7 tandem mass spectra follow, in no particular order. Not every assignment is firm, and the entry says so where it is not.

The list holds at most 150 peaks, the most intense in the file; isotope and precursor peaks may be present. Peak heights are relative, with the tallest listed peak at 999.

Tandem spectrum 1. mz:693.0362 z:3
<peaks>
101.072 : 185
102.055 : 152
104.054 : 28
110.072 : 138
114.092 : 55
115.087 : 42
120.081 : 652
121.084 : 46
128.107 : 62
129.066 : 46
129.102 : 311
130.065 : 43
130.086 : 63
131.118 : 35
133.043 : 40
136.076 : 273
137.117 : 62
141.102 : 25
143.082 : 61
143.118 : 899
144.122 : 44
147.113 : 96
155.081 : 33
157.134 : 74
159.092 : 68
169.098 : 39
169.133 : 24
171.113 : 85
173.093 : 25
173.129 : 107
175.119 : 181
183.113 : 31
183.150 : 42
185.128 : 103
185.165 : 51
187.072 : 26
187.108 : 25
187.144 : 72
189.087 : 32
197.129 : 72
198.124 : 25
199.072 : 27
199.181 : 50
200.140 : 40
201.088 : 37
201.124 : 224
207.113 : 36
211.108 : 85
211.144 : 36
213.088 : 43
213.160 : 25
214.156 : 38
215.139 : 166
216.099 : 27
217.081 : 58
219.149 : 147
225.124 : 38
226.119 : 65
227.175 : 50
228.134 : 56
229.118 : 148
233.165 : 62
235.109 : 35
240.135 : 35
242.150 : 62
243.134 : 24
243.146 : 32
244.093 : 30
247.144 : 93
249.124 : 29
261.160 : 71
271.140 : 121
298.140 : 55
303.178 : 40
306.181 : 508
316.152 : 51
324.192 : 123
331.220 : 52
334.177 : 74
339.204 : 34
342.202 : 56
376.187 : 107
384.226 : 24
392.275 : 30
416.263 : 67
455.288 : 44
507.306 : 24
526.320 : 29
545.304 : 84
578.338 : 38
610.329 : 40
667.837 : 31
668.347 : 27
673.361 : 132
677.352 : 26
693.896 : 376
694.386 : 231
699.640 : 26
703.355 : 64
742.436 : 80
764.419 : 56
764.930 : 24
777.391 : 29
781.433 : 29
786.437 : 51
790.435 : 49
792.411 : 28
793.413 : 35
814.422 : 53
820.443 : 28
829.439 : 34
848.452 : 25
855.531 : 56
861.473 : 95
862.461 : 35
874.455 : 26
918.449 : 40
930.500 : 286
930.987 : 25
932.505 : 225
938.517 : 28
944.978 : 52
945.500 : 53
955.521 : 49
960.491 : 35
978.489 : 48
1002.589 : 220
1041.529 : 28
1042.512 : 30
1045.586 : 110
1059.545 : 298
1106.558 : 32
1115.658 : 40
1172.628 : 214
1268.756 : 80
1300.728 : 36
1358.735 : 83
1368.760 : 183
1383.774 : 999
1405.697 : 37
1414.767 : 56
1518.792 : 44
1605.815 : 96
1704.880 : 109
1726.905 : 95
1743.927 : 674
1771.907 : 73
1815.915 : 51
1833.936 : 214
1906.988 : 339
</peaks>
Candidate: (cam)-LYSELNKIEGSLQELQR
Assignment confidence: 85%
PTMs: carbamidomethylation on the N-terminus; Calculated mass: 2076.0851 Da; Mass error: +0.8 ppm; Explained intensity: 33%; Cleavages seen: 12 of 16; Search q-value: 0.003; Measured neutral mass: 2076.087 Da
Fragment matches: {"143.12": "a1", "1743.93": "y15", "306.18": "a2", "1906.99": "y16", "1059.55": "y9", "930.50": "y8", "136.08": "immonium Y", "1172.63": "y10", "101.07": "immonium Q", "175.12": "y1", "102.06": "immonium E", "673.36": "y5", "1726.91": "y15-17", "171.11": "b1", "545.30": "y4", "334.18": "b2", "416.26": "y3", "1414.77": "y12", "144.12": "a1 M+1", "303.18": "y2", "1300.73": "y11", "1042.51": "y9-17", "1041.53": "y9-18", "820.44": "y14-17^2"}

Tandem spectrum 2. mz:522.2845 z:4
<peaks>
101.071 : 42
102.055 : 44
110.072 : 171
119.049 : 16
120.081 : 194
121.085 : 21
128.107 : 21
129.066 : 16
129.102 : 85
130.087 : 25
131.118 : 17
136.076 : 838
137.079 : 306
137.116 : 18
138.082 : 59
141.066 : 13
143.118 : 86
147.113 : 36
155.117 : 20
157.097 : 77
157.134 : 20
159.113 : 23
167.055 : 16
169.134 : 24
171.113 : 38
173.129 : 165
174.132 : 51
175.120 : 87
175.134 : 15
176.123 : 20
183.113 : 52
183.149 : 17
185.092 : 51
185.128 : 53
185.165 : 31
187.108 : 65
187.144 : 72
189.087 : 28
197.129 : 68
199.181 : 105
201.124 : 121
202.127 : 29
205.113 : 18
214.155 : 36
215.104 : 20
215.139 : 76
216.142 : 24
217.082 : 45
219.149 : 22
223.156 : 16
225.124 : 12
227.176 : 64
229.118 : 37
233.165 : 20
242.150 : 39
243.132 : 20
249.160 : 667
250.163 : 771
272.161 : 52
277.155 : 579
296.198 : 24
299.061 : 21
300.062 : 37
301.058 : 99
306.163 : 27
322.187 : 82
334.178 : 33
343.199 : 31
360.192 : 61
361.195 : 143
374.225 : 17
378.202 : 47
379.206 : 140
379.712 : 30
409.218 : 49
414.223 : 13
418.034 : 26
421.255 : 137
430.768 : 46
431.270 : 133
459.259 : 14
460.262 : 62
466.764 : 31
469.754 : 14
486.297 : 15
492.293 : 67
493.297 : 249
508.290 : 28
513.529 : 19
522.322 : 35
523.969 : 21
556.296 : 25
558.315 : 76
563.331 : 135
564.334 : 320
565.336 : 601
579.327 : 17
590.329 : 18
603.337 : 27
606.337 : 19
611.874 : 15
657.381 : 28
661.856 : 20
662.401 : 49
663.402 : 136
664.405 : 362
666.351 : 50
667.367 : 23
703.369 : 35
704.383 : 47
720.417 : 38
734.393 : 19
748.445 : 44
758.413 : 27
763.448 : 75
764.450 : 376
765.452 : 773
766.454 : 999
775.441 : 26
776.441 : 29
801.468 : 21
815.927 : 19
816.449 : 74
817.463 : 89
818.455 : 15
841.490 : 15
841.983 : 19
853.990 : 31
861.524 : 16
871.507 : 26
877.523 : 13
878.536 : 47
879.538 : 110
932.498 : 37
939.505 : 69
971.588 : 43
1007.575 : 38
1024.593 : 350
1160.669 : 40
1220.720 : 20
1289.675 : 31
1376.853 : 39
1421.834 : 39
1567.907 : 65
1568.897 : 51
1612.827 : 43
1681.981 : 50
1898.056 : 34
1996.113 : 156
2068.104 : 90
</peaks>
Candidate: QLTLEELHTIEISAVHSR(+10)
Assignment confidence: 40%
Measured neutral mass: 2085.109 Da
Fragment matches: {"110.07": "immonium H", "185.13": "y1", "272.16": "y2", "666.35": "y6", "409.22": "y3", "102.06": "immonium E", "1612.83": "y14-18", "101.07": "a1", "242.15": "b2", "214.16": "a2", "1289.68": "b11-18", "343.20": "b3", "508.29": "y4", "815.93": "y14^2", "205.11": "y3^2", "579.33": "y5", "225.12": "b2-17"}

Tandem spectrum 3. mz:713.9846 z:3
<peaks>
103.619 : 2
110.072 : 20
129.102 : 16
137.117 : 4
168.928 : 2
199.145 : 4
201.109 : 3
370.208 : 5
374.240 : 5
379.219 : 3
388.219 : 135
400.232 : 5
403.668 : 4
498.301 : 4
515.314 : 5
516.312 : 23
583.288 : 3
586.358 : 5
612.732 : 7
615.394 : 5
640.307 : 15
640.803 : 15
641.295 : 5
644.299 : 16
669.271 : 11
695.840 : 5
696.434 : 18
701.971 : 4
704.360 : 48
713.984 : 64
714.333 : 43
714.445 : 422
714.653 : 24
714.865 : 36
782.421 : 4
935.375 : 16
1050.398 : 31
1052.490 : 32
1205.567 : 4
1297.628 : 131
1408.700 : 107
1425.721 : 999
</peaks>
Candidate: R(+10)EDEEHEDSSSAGEK(+8)GHSK(+8)
Assignment confidence: 60%
Measured neutral mass: 2138.932 Da
Fragment matches: {"713.98": "precursor^3", "1050.40": "b8", "110.07": "immonium H", "935.38": "b7", "669.27": "b5", "612.73": "b10^2", "137.12": "y1-18", "1205.57": "y12", "403.67": "b6^2", "379.22": "y3"}

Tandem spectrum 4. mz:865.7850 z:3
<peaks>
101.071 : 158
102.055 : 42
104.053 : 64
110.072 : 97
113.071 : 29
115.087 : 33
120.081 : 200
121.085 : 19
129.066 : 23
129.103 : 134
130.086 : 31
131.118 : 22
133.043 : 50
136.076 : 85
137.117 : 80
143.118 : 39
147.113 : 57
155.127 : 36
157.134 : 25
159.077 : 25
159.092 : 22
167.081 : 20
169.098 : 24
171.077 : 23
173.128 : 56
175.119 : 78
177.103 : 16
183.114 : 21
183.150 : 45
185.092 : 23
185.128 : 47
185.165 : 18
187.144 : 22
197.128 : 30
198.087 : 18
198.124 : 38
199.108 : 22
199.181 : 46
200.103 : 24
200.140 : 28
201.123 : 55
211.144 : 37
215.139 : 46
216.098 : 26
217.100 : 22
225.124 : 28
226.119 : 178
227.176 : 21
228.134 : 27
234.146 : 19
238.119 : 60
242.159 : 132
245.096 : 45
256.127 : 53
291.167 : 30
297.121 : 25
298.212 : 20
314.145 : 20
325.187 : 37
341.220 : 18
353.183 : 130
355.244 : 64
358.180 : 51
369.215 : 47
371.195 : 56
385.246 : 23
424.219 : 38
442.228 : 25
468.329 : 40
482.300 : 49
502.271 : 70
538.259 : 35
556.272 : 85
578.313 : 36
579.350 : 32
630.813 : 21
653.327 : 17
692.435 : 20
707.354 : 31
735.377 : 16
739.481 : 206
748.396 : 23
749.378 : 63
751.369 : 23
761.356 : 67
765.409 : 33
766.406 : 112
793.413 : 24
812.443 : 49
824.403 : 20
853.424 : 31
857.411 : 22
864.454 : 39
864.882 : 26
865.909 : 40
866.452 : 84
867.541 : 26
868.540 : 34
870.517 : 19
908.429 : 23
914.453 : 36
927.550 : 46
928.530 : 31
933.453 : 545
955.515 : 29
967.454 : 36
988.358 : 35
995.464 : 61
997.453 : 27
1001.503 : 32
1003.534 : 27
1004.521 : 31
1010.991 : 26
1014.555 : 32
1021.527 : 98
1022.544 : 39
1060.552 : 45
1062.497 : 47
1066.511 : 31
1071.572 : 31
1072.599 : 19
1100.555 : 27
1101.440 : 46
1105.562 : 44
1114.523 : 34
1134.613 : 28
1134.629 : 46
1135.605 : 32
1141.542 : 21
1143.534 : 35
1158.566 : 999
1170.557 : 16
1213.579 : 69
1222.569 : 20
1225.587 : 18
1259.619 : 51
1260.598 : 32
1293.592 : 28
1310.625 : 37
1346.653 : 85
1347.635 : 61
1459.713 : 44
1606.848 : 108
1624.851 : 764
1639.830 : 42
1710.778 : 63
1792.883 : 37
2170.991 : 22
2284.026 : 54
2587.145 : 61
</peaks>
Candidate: ELQANPLPSALLSTPQPEESSLGSK with an M+2 precursor
Assignment confidence: 99%
PTMs: none; Calculated mass: 2592.3283 Da; Explained intensity: 40%; Cleavages seen: 16 of 24; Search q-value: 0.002; Measured neutral mass: 2594.333 Da (M+2 peak)
Fragment matches: {"1158.57": "y11", "933.45": "y9", "101.07": "immonium Q", "129.10": "y1-18", "353.18": "b3-18", "766.41": "b7", "1021.53": "b10", "556.27": "b5", "1346.65": "y13", "749.38": "b7-17", "238.12": "int PSA-18", "147.11": "y1", "371.20": "b3", "256.13": "int PSA", "1259.62": "y12", "482.30": "int PSALL", "369.22": "int LPSA", "215.14": "a2", "1459.71": "y14", "102.06": "a1", "424.22": "b4-18", "325.19": "int NPL", "578.31": "y6", "914.45": "y18^2", "538.26": "b5-18", "579.35": "int PLPSAL", "1004.52": "b10-17", "707.35": "y7", "130.09": "y1-17", "291.17": "y3", "1134.61": "b11", "225.12": "b2-18", "1003.53": "b10-18", "442.23": "b4", "385.25": "int SALL", "748.40": "b7-18", "1141.54": "y11-17", "298.21": "int ALL", "314.15": "int QAN", "234.15": "y2", "653.33": "b6"}

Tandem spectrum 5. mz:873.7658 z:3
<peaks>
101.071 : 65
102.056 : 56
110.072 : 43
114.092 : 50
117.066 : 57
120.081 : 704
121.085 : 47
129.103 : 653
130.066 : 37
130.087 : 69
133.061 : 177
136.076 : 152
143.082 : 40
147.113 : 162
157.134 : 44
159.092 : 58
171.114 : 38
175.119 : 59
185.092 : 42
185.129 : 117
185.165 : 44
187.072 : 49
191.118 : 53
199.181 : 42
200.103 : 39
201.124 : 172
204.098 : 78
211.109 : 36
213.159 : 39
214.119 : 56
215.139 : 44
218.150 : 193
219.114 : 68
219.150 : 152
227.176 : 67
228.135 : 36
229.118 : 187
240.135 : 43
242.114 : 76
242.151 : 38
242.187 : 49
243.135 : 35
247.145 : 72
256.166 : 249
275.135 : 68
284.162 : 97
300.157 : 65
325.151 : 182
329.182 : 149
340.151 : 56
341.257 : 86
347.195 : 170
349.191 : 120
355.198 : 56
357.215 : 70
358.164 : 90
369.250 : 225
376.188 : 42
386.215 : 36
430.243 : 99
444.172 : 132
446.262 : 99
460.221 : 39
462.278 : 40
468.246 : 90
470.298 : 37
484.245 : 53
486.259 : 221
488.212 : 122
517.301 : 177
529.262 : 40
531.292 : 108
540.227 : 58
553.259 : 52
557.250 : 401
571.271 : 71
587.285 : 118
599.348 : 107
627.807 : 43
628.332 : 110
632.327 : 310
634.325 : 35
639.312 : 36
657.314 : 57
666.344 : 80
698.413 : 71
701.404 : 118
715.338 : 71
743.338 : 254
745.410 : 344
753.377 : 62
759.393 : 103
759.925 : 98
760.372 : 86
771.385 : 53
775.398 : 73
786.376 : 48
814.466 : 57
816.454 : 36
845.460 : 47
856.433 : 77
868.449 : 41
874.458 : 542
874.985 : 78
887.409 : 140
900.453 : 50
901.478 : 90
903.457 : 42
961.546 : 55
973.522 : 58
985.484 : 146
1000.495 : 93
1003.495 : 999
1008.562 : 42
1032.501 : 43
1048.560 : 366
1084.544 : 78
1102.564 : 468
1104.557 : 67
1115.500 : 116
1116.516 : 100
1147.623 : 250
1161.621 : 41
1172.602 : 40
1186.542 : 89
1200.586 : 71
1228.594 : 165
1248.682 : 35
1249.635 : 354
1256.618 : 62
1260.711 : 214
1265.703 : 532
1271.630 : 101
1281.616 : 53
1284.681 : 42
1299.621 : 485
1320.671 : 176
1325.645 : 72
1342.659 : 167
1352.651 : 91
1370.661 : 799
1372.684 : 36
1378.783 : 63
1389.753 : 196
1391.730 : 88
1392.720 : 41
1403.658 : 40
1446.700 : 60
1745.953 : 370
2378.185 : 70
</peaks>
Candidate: (cam)-SPSDLWKEDLAAFVEELDAVEAK
Assignment confidence: 70%
Measured neutral mass: 2618.276 Da
Fragment matches: {"1003.50": "y9", "1370.66": "b12", "120.08": "immonium F", "129.10": "y1-18", "1299.62": "b11", "1102.56": "y10", "1249.64": "y11", "745.41": "y7", "632.33": "y6", "743.34": "b6", "256.17": "int LAA", "486.26": "int KEDL", "218.15": "y2", "229.12": "int DL", "517.30": "y5", "1320.67": "y12", "201.12": "y2-17", "347.20": "y3", "1342.66": "a12", "1228.59": "b10", "147.11": "y1", "219.15": "int FV-28", "329.18": "y3-18", "985.48": "y9-18", "444.17": "b4", "185.13": "int LA", "1115.50": "b9", "1271.63": "a11", "446.26": "y4", "1352.65": "b12-18", "358.16": "int EDL", "1084.54": "y10-18", "242.11": "b2", "247.15": "int FV", "715.34": "a6", "1200.59": "a10", "2378.19": "y21", "130.09": "y1-17", "219.11": "int AF", "300.16": "int DLA", "159.09": "immonium W", "117.07": "a1", "340.15": "int EDL-18", "102.06": "immonium E", "214.12": "a2", "1281.62": "b11-18", "191.12": "int AF-28", "187.07": "int DA", "121.09": "immonium F M+1", "215.14": "int EL-28", "157.13": "int LA-28", "185.09": "int PS", "376.19": "int FVE", "143.08": "int AA", "171.11": "int AV", "243.14": "int EL"}

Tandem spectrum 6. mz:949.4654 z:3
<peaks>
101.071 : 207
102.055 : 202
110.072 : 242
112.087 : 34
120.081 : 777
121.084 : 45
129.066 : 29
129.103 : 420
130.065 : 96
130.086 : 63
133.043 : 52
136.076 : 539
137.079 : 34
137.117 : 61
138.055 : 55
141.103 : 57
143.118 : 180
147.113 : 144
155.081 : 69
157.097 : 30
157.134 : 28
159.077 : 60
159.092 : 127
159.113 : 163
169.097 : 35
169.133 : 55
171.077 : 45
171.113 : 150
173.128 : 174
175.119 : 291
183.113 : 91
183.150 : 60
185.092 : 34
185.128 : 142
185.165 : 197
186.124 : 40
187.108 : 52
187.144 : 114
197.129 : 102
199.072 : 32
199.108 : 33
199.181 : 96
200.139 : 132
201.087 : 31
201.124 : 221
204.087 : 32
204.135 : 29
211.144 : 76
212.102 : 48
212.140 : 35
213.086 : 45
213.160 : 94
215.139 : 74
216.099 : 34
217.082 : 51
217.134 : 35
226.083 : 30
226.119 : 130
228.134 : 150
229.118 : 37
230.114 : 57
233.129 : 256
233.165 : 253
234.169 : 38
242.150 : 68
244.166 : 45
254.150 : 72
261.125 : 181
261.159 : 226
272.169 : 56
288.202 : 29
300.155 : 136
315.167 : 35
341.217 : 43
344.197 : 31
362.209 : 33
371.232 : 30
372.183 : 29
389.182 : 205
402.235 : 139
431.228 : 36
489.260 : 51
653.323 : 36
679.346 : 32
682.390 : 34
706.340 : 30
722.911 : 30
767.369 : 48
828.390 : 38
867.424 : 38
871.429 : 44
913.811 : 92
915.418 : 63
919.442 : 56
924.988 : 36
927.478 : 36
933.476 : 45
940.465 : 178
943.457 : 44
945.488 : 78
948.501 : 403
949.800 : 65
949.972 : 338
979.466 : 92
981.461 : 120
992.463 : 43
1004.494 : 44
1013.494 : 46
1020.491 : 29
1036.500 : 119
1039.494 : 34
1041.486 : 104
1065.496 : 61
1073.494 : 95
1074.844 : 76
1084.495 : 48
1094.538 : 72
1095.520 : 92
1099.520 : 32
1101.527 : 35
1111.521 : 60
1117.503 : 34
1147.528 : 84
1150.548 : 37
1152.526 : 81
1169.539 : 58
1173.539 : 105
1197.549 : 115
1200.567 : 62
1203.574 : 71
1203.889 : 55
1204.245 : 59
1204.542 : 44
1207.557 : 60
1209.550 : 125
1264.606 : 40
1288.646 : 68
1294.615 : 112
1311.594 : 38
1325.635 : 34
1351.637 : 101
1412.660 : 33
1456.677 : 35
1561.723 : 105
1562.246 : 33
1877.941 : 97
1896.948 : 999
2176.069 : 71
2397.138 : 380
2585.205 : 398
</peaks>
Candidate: FLTSPVMVHMDHVSAVLDVDYSPTGK with an M+1 precursor
Assignment confidence: 70%
Measured neutral mass: 2845.374 Da (M+1 peak)
Fragment matches: {"120.08": "immonium F", "136.08": "immonium Y", "129.10": "y1-18", "2585.21": "y24", "2397.14": "y22", "233.17": "a2", "110.07": "immonium H", "261.16": "b2", "147.11": "y1", "402.24": "y4", "981.46": "y9", "1094.54": "y10", "2176.07": "b20-18", "130.09": "y1-17", "187.11": "y2-17", "489.26": "y5", "767.37": "y7", "121.08": "immonium F M+1", "943.46": "precursor-17^3", "186.12": "y2-18", "234.17": "a2 M+1", "867.42": "b16-18^2", "1150.55": "y21^2", "431.23": "b4-18", "137.08": "immonium Y M+1", "362.21": "b3", "344.20": "b3-18", "371.23": "int SAVL", "204.14": "y2"}

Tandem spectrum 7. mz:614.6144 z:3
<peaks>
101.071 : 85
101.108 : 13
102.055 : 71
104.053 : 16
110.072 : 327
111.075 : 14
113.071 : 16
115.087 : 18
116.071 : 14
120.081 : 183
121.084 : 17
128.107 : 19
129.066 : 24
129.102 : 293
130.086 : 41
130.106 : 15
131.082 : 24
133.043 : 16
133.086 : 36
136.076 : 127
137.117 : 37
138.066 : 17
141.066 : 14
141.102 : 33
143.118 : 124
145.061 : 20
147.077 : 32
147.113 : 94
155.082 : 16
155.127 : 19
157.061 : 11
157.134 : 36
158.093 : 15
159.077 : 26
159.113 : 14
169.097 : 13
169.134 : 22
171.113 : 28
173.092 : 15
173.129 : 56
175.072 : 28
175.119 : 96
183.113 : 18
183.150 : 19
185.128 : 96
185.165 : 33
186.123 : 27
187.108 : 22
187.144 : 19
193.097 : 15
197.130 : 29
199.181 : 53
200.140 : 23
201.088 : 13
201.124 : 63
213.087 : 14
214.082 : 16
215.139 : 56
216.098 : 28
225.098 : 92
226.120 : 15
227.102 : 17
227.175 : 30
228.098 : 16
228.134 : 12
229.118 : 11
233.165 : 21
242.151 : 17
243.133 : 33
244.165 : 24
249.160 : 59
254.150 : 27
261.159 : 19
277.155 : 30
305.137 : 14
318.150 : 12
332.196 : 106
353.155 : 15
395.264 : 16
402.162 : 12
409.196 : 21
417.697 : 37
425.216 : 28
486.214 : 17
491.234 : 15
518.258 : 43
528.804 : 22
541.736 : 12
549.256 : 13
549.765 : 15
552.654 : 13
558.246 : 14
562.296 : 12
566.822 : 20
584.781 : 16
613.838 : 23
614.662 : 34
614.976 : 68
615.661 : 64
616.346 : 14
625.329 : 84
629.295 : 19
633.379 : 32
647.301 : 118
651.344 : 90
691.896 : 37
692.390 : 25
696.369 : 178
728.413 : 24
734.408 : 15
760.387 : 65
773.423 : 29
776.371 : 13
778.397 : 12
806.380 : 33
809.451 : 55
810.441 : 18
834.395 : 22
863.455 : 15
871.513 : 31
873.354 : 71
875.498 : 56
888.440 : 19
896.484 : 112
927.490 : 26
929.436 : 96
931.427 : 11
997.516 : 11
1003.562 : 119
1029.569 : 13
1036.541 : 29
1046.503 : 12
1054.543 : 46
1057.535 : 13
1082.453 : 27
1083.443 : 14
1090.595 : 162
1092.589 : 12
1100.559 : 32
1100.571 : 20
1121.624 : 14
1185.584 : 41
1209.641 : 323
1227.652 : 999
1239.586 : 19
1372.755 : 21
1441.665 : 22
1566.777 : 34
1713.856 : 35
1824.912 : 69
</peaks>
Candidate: SGDQLHNDSQIEADFR(+10)
Assignment confidence: 90%
PTMs: a heavy SILAC label on R16; Calculated mass: 1840.8215 Da; Mass error: -0.1 ppm; Explained intensity: 17%; Cleavages seen: 7 of 15; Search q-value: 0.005; Measured neutral mass: 1840.821 Da
Fragment matches: {"110.07": "immonium H", "120.08": "immonium F", "647.30": "y5", "332.20": "y2", "185.13": "y1", "101.07": "immonium Q", "102.06": "immonium E", "760.39": "y6", "518.26": "y4", "1082.45": "b10", "145.06": "b2", "629.30": "y5-18", "888.44": "y7", "121.08": "immonium F M+1", "111.08": "immonium H M+1", "541.74": "b10^2"}

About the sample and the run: The sample was taken from Gallus gallus. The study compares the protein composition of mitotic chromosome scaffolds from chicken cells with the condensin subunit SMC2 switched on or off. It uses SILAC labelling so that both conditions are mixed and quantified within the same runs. The sample was digested using trypsin. Measured on LTQ Orbitrap Velos.